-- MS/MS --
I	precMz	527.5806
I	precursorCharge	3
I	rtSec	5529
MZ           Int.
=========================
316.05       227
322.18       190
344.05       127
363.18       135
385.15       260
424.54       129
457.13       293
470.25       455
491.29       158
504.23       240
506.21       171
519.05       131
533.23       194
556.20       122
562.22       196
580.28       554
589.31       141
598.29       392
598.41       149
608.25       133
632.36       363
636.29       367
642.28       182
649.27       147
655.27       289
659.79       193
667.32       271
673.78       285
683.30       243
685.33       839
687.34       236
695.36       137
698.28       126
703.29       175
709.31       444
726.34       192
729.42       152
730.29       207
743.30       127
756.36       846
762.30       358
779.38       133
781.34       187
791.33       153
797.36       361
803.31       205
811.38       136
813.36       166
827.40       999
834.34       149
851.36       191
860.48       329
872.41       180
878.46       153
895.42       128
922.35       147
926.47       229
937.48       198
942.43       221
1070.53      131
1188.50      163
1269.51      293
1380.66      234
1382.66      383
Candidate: VVIGM(ox)DVAASEFFR plus an aluminium ion in place of three protons (+23.958 Da), site not determined (very likely)
From protein: Alpha-enolase (ENO1, P06733); Protein positions: 240-253; Species: Homo sapiens
What each peak is:
y(7)	827.40
y(6)	756.36
y(5)	685.33
y(4)-H2O	580.28
y(4)	598.29
y(11)	1269.51
int(IGM(ox)D(al))	457.13
b(6)	655.27
y(5)-H2O	667.32
y(12)-NH3++	683.30
y(8)	926.47
y(9)++	533.23
y(2)	322.18
int(GM(ox)D(al))	344.05

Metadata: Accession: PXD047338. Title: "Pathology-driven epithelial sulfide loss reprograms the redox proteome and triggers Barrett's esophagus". Derived from Homo sapiens. Sample details: material: esophageal biopsy. Protein digestion was performed with trypsin. Data were collected on timsTOF Pro 2.